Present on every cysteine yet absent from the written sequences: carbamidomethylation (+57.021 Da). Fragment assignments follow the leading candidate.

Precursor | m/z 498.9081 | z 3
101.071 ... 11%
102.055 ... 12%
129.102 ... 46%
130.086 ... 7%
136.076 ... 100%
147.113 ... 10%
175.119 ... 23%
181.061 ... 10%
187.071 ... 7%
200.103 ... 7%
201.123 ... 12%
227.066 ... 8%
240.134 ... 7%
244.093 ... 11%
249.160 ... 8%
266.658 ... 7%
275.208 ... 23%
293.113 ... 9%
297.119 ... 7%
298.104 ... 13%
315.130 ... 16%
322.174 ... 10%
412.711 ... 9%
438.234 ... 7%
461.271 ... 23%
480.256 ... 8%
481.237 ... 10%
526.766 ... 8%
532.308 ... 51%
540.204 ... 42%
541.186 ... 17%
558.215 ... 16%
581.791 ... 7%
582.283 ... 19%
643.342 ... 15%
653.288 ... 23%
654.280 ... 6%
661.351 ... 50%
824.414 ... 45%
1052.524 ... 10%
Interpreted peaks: y_1+ 147.113; y_2+ 275.208; y_4+ 461.271; y_5+ 532.308; y_5++ 266.658; y_6+ 661.351; y_7+ 824.414; y_7++ 412.711; y_9+ 1052.524; y_9++ 526.766; b_2+ 244.093; b_3+ 315.130; b_5+ 558.215; y_1-H2O+ 129.102; y_1-NH3+ 130.086; y_6-H2O+ 643.342; y_6-H2O++ 322.174; y_10-H2O++ 581.791; y_10-NH3++ 582.283; b_2-NH3+ 227.066; b_3-H2O+ 297.119; b_3-NH3+ 298.104; b_5-H2O+ 540.204; b_5-NH3+ 541.186; b_6-H2O+ 653.288; a_1+ 101.071; internal DA 187.071; internal AQ 200.103; internal YE 293.113; E immonium 102.055; Y immonium 136.076
Matches:
* QDAQDLYEAGEKK (99%)
Formula: C63H99N17O25; Theoretical neutral mass: 1493.6998 Da; Precursor mass error: +1.8 ppm; Matched intensity: 87%; Bonds covered: 10 of 12; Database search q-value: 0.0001; Taxon: Homo sapiens

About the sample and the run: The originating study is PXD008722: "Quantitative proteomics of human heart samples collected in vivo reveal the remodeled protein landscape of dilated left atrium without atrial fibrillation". Organism of origin: Homo sapiens. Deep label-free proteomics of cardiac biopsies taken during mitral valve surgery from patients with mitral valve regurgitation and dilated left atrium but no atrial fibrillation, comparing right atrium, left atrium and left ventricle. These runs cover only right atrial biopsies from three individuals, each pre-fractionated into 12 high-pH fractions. The sample: material: right atrium biopsy; clinical group: mitral valve regurgitation; fraction: 6. Proteins were digested with trypsin. How were the spectra acquired? On Q Exactive, using HCD.